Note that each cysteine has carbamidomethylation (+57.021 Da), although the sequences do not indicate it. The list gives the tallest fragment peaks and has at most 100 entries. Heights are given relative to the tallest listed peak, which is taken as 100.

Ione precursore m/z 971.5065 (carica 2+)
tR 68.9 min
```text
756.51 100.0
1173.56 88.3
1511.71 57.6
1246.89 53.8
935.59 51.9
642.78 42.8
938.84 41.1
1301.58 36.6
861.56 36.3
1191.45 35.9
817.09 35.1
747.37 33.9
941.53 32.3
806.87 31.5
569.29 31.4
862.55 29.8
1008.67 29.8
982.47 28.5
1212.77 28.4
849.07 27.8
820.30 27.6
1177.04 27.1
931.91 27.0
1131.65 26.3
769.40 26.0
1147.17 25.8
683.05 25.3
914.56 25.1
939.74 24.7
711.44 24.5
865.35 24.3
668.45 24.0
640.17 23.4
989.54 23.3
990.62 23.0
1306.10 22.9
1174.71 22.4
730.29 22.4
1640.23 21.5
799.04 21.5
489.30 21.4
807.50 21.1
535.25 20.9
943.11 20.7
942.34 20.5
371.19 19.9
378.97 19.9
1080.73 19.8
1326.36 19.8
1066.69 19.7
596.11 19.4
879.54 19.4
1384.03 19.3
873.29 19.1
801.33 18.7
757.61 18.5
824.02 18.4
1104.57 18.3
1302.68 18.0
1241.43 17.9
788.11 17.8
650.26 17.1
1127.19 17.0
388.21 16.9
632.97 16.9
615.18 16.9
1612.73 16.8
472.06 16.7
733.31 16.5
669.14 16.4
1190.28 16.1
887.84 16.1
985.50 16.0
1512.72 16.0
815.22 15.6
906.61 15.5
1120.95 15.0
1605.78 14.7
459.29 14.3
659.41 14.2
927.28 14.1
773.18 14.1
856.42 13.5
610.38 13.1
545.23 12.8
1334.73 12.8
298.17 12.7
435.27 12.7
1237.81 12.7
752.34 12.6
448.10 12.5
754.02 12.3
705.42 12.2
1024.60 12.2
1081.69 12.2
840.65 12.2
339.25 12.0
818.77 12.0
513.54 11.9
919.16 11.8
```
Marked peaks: y5 = 545.23, y6 = 659.41, y7 = 730.29, y8 = 861.56, y9 = 989.54, y11 = 1173.56, y12 = 1301.58, y14 = 1511.71, y14^2 = 756.51, y15 = 1612.73, y15^2 = 806.87, y16^2 = 856.42, b7 = 769.40, b11 = 1212.77, b7-NH3 = 752.34, b9-H2O = 935.59, y11 13C = 1174.71, y12 13C = 1302.68, y14 13C = 1512.72
Best hit: TEVTPLQALQMANEIAGR - 0.99
Modifications: none | Calculated monoisotopic mass: 1940.9990 Da | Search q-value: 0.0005 | Protein match: Putative glutamine hydrolysing (Not ammonia-dependent) carbomoyl phosphate synthase,putative (TCDM_06188, V5BH92) | Residues: 762-779 | Species: Trypanosoma cruzi

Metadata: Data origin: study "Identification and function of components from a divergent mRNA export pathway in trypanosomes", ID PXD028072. Sample from Trypanosoma cruzi Dm28c. The sample: strain: Dm28c; genotype: wild type. Digest: trypsin. Instrument | LTQ Orbitrap XL ETD. Fragment m/z values are accurate only to about 0.5.